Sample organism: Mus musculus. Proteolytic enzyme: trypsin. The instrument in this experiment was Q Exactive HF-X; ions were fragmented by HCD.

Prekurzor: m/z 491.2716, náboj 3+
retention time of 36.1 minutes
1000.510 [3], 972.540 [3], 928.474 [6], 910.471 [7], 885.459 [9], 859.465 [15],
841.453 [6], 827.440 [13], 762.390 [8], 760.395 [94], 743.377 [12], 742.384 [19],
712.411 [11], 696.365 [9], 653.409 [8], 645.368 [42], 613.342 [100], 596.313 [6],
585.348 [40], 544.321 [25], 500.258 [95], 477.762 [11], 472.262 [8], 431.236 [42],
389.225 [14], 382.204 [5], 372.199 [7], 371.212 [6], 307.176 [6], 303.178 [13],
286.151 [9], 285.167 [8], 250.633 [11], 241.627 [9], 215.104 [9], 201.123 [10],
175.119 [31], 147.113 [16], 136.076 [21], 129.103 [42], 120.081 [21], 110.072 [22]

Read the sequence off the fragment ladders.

A neutral mass of 1470.793 Da follows from the precursor at m/z 491.2716 with charge 3+.

y-ion series, C-terminus onward, starting at 19.018 (water plus a proton):
y1 175.119: +156.101 = R
y2 303.178: +128.059 = Q
y3 431.236: +128.058 = Q
y4 544.321: +113.085 = L/I
y5 645.368: +101.047 = T
y6 760.395: +115.027 = D
y7 859.465: +99.070 = V
y8 972.540: +113.075 = L/I
From the last y ion up to MH+: 499.26 = residues not identified by this step

b series, reading in from the N-terminus, initial value a proton (1.007):
b2 285.167: +284.160 = tentatively Q + R, order unknown
b3 372.199: +87.032 = S
b4 500.258: +128.059 = Q
b5 613.342: +113.084 = L/I
b6 712.411: +99.069 = V
b7 827.440: +115.029 = D

These singly charged ions give only part of the sequence: {284.160}SQLVDTLQQR. Read L as L or I.

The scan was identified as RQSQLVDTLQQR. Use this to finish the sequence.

RQ accounts for the 284.160 gap (calc. 284.160).
Total: 1470.790 Da calculated, 1470.793 Da from the precursor.

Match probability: 99%
Annotated peaks: {"y1": 175.12, "int VD": 215.10, "b4-H2O 2+": 241.63, "b4 2+": 250.63, "b2": 285.17, "y2-NH3": 286.15, "y2": 303.18, "b5 2+": 307.18, "b3": 372.20, "y3": 431.24, "a4": 472.26, "b4": 500.26, "y4": 544.32, "a5": 585.35, "b5-NH3": 596.31, "b5": 613.34, "y5": 645.37, "b6": 712.41, "y6-H2O": 742.38, "y6": 760.40, "b7": 827.44, "y7-H2O": 841.45, "y7": 859.47, "b8-H2O": 910.47, "y8": 972.54}